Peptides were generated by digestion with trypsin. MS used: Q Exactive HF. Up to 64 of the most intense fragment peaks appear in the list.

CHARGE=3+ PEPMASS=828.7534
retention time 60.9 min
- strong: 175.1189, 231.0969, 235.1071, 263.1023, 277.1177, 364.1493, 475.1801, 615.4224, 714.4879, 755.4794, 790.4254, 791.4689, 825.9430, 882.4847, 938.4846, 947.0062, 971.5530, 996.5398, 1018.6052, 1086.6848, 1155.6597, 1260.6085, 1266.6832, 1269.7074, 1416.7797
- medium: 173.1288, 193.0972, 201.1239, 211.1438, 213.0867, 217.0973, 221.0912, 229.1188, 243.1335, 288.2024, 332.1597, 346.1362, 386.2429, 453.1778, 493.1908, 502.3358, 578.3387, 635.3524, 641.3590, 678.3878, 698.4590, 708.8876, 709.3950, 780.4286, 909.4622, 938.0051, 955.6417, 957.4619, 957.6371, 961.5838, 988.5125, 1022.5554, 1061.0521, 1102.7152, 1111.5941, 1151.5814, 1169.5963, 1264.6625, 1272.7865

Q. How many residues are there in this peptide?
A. Residues: 21.

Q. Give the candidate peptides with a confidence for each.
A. FDTEVELAYFNHGGILQYVIR [99%]

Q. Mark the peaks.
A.
  1018.6052 y9
  263.1023 b2
  947.0062 y16++
  825.9430 y14++
  882.4847 y15++
  996.5398 y17++
  175.1189 y1
  790.4254 y13++
  1155.6597 y10
  1269.7074 y11
  231.0969 internal TE
  235.1071 a2
  938.4846 y16-NH3++
  791.4689 y6
  1416.7797 y12
  475.1801 b4-H2O
  364.1493 b3
  346.1362 b3-H2O
  961.5838 y8
  578.3387 y10++
  1111.5941 y19++
  201.1239 internal EV-CO
  1061.0521 y18++
  288.2024 y2
  709.3950 y12++ isotope
  229.1188 internal EV
  213.0867 internal TE-H2O
  243.1335 internal EL
  938.0051 y16-H2O++
  708.8876 y12++
  678.3878 y5
  493.1908 b4
  635.3524 y11++

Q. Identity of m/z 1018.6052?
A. The ion y9 accounts for m/z 1018.6052: the last 9 residues (GGILQYVIR), charge 1+.

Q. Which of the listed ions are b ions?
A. b2, b3 and b4.